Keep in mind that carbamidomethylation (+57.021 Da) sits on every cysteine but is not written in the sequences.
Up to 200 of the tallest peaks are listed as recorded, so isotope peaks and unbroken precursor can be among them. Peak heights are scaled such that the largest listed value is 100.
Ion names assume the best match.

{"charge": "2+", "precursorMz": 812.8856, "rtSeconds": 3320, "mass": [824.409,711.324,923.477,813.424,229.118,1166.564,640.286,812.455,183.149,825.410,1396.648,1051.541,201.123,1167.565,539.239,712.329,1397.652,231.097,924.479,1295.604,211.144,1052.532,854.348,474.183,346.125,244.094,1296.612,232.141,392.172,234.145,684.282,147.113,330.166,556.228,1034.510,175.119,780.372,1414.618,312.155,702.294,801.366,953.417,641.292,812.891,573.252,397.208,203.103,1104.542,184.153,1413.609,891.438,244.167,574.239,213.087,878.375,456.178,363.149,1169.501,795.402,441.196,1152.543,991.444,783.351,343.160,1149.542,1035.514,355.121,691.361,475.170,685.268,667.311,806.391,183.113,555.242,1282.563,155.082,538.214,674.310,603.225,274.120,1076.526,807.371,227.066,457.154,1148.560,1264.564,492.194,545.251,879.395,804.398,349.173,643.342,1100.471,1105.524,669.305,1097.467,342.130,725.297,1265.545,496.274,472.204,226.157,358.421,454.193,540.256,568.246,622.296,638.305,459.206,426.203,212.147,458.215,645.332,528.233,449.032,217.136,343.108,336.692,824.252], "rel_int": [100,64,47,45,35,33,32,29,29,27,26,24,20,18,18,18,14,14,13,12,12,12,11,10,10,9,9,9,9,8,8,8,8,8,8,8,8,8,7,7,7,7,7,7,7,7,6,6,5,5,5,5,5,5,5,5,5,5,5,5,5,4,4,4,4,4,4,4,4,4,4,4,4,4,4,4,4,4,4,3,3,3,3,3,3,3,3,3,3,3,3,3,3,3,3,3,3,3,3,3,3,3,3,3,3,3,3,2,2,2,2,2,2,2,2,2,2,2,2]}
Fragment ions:
175.119,y1
232.141,y2
392.172,y3
539.239,y4
640.286,y5
711.324,y6
824.409,y7
923.477,y8
1051.541,y9
1166.564,y10
1295.604,y11
1396.648,y12
229.118,b2
330.166,b3
459.206,b4
574.239,b5
702.294,b6
801.366,b7
806.391,y7-H2O
1034.510,y9-NH3
1148.560,y10-H2O
1149.542,y10-NH3
312.155,b3-H2O
441.196,b4-H2O
556.228,b5-H2O
684.282,b6-H2O
685.268,b6-NH3
783.351,b7-H2O
201.123,a2
812.891,p++
203.103,ET-CO internal
213.087,ET-H2O internal
231.097,ET internal
244.094,DQ internal
343.160,DQV internal
346.125,TED internal
472.204,EDQV internal
474.183,TEDQ internal
475.170,ETED internal
641.292,y5 isotope
712.329,y6 isotope
825.410,y7 isotope
924.479,y8 isotope
1035.514,y9-NH3 isotope
1167.565,y10 isotope
1296.612,y11 isotope
1397.652,y12 isotope
Top candidate: VETEDQVLATFCGR (high)
Mods: only the fixed ones
Formula: C68H109N19O25S
Calculated monoisotopic mass: 1623.7563 Da
Precursor error: +0.2 ppm
Explained intensity: 64%
Source protein: Mannan-binding lectin serine protease 1 (Masp1, P98064)
Position in protein: 85-98
Taxon: Mus musculus

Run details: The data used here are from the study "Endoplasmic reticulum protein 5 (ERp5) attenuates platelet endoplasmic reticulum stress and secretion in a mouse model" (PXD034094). The sample analysed here came from Mus musculus. The sample: genotype: wild type; material: platelet releasate; treatment: thrombin 0.5 U/ml; time: 5 min; sex: male. The protein sample was treated with trypsin for digestion. Instrument used: Q Exactive HF. Fragmentation used: HCD.